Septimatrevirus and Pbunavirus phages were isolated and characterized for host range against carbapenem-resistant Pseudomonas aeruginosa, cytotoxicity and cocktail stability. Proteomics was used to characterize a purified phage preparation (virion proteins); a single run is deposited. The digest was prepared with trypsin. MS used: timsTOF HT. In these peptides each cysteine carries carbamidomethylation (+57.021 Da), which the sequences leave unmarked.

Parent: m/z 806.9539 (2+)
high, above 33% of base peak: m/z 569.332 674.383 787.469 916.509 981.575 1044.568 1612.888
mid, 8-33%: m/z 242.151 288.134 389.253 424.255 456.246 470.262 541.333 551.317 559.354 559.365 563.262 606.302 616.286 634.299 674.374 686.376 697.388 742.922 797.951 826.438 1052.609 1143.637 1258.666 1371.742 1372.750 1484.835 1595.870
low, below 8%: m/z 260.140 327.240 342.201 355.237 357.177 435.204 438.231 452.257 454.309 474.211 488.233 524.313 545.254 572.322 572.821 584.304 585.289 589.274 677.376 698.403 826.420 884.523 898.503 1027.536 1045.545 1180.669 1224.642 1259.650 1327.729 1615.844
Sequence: GALLDVQEIDGLTLR, 50% or GALIDVQEIDGLTLR, 50%
These differ only by I and L, which have the same mass.
Matched peaks (best match): 389.253: y3, 559.354: y5, 674.383: y6, 787.469: y7, 916.509: y8, 1044.568: y9, 1143.637: y10, 572.322: y10^2, 1258.666: y11, 1371.742: y12, 686.376: y12^2, 1484.835: y13, 742.922: y13^2, 242.151: b3, 355.237: b4, 470.262: b5, 569.332: b6, 697.388: b7, 826.438: b8, 1224.642: b12, 898.503: y8-H2O, 1027.536: y9-NH3, 677.376: y12-H2O^2, 452.257: b5-H2O, 551.317: b6-H2O, 327.240: a4, 541.333: a6, 797.951: precursor-H2O^2, 1612.888: precursor, 342.201: internal LLD, 357.177: internal VQE, 456.246: internal LDVQ, 572.821: y10^2 isotope
Further peaks fit a co-eluting peptide: TWFGAAPPDLTLVAR, charge 2, m/z 807.94; its peaks: 288.134: b2, 435.204: b3, 563.262: b5, 634.299: b6, 884.523: y8, 981.575: y9, 1052.609: y10, 1180.669: y12